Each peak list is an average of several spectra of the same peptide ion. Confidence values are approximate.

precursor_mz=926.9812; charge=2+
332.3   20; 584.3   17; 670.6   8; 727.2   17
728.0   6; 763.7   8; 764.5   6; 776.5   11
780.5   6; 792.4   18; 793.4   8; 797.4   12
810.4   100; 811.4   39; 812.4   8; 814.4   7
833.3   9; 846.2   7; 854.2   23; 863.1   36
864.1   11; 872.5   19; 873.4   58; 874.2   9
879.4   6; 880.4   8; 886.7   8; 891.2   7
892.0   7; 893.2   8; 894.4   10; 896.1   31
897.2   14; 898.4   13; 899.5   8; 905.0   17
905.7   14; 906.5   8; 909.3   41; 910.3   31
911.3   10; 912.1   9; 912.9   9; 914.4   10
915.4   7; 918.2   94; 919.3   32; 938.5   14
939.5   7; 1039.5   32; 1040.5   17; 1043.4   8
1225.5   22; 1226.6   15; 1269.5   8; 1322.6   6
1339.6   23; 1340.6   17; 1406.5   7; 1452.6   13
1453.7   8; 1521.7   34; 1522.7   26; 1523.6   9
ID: TSLVLNWTKPEHDGGAK
Reliability: 99%
Runners-up: n/a
PTMs: none; Chemical formula: C82H129N23O26; Monoisotopic mass: 1851.9479 Da; Cleavages seen: 10 of 16; Stretches of unproven order: T1-L3, P10-E11, H12-D13, G14-A16
Fragment annotation: y8+ = 810.4; precursor-H2O++ = 918.2; y8+ M+1 = 811.4; b13+ = 1521.7; y10+ = 1039.5; b13+ M+1 = 1522.7; y12+ = 1339.6; b16++ = 854.2; y11+ = 1225.5; y4+ = 332.3; y8-H2O+ = 792.4; y10+ M+1 = 1040.5; y12+ M+1 = 1340.6; y6+ = 584.3; y13++ = 727.2; y11+ M+1 = 1226.6; y9+ = 938.5; y13+ = 1452.6; b7-NH3+ = 797.4; y14++ = 776.5; y12++ = 670.6; y13+ M+1 = 1453.7; b7+ = 814.4; y9+ M+1 = 939.5; y12-NH3+ = 1322.6

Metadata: The sample material stems from Rattus norvegicus. Fragmentation by CID. Expect fragment mass errors of up to 0.5 m/z.